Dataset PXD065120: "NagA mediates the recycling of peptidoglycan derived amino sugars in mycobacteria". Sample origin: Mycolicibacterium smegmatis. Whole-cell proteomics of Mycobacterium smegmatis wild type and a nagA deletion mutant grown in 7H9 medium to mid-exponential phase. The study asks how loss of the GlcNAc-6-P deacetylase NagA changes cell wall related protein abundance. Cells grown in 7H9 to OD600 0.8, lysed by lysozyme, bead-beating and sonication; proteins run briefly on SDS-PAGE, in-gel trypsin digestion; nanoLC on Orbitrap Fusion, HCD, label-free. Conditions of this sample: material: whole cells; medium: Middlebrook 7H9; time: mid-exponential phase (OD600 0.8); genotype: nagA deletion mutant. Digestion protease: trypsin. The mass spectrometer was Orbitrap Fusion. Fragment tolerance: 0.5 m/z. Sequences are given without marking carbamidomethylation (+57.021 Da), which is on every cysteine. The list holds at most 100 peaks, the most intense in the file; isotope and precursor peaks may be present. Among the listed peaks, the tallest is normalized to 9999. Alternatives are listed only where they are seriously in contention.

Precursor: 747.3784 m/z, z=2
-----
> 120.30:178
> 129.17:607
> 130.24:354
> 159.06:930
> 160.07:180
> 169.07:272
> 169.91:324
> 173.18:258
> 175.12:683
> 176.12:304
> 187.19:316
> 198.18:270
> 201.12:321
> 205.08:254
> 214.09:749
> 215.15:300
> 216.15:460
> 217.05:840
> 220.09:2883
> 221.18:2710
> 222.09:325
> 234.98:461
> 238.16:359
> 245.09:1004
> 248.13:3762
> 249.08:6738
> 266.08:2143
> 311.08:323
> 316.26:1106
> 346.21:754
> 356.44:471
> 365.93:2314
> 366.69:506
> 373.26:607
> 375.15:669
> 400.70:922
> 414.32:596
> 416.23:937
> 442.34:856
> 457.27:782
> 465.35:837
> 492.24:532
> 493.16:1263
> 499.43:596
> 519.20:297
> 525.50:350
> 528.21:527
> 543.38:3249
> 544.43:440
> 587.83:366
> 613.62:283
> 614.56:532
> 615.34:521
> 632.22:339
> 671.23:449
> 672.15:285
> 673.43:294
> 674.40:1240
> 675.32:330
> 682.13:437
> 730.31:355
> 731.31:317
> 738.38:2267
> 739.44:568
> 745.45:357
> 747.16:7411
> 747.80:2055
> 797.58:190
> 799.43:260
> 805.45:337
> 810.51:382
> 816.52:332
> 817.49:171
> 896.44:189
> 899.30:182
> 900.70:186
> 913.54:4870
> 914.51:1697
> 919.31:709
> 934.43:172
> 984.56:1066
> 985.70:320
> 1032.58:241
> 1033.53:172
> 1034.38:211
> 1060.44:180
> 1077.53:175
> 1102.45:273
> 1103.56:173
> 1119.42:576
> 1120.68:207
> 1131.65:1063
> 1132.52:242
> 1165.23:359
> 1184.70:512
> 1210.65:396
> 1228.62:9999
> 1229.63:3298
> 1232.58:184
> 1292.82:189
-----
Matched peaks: 175.12 (y1), 442.34 (y4), 543.38 (y5), 373.26 (y7²⁺), 816.52 (y8), 913.54 (y9), 457.27 (y9²⁺), 984.56 (y10), 1131.65 (y11), 1228.62 (y12), 266.08 (b2), 799.43 (y8-NH3), 1210.65 (y12-H2O), 674.40 (y13-H2O²⁺), 248.13 (b2-H2O), 249.08 (b2-NH3), 346.21 (b3-NH3), 492.24 (b4-H2O), 934.43 (b9-NH3), 238.16 (a2), 493.16 (b4-NH3 or y10²⁺), 738.38 (parent-H2O²⁺), 544.43 (y5 M+1), 817.49 (y8 M+1), 914.51 (y9 M+1), 985.70 (y10 M+1), 1229.63 (y12 M+1)
Peptide: QHPFAPASDTPGLR (confidence 0.99)
Formula: C66H100N20O20
Error: -0.0 ppm
Share of listed intensity explained: 52%
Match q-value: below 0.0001
Observed mass: 1492.742 Da